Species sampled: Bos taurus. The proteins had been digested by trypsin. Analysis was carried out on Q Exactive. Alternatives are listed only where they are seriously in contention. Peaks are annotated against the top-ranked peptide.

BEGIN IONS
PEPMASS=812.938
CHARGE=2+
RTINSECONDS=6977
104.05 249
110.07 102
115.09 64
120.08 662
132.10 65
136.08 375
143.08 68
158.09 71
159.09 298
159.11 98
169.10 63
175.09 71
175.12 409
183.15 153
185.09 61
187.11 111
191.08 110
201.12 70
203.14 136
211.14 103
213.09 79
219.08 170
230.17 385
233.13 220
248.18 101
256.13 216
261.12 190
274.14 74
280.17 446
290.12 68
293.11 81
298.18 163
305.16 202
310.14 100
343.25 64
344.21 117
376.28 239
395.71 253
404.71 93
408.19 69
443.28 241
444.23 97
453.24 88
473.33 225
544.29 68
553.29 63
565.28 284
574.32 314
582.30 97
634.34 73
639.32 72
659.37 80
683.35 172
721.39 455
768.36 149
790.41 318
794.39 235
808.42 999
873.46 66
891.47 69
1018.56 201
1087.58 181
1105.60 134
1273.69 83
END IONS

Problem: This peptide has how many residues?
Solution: Its length is 13 residues.

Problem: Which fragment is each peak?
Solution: {"104.05": "immonium M", "120.08": "immonium F", "132.10": "y1+", "203.14": "y2+", "230.17": "tag ion", "256.13": "internal SVS-H2O", "274.14": "internal SVS", "280.17": "internal SPL-H2O", "290.12": "internal SMA", "298.18": "internal SPL", "344.21": "b1+", "443.28": "b2+", "574.32": "b3+", "721.39": "b4+", "790.41": "b5-H2O+", "808.42": "b5+", "1018.56": "b7+", "1087.58": "b8-H2O+", "1105.60": "b8+"}

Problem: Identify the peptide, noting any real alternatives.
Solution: {"[TMT6plex]-NVMFSPLSVSMAL": 0.99}